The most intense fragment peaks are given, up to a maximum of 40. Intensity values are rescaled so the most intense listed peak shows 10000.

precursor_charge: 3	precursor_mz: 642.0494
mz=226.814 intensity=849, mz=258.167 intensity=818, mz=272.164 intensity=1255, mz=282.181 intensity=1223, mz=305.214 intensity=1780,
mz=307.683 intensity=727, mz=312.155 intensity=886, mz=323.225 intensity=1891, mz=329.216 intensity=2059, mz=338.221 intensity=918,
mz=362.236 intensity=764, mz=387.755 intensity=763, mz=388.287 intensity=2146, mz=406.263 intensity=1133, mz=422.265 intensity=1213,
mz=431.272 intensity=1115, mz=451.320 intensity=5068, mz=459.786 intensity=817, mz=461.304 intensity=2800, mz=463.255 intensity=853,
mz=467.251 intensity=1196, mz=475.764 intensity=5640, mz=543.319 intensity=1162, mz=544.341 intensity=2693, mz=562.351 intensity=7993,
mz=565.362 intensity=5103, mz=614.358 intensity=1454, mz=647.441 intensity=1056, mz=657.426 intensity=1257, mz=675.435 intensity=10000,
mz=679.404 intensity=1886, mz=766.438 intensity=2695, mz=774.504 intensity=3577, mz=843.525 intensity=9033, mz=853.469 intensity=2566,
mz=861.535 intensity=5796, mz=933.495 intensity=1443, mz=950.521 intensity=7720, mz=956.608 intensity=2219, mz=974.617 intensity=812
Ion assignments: 451.32 -> y1 +K[+304.2071], 565.36 -> y2 +N, 679.40 -> y3 +N, 766.44 -> y4 +S, 853.47 -> y5 +S, 950.52 -> y6 +P, 475.76 -> y6++, 362.24 -> b1 +[+304.2071]-G, 461.30 -> b2 +V, 562.35 -> b3 +T, 675.44 -> b4 +L, 774.50 -> b5 +V, 861.54 -> b6 +S, 974.62 -> b7 +L, 933.50 -> y6-NH3, 467.25 -> y6-NH3++, 544.34 -> b3-H2O, 657.43 -> b4-H2O, 843.53 -> b6-H2O, 956.61 -> b7-H2O, 647.44 -> a4, 305.21 -> whole tag
First choice: [+304.2071]-GVTLVSLPSSNNK[+304.2071], probability 99%
Elemental formula: C72[13C]14H148N18[15N]4O26
Calculated mass: 1923.1286 Da
Mass error: -1.2 ppm
Backbone bonds with an ion: 12 of 12
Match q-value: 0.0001
Protein: Uncharacterized protein (Bd0334, Q6MQW8)
Protein positions: 448-460
Measured neutral mass: 1923.126 Da
Order not fixed by the main ion series: none

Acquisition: The analysed material came from Bdellovibrio bacteriovorus HD100. Proteins were subjected to digestion with trypsin. The instrument in this experiment was Orbitrap Fusion Lumos.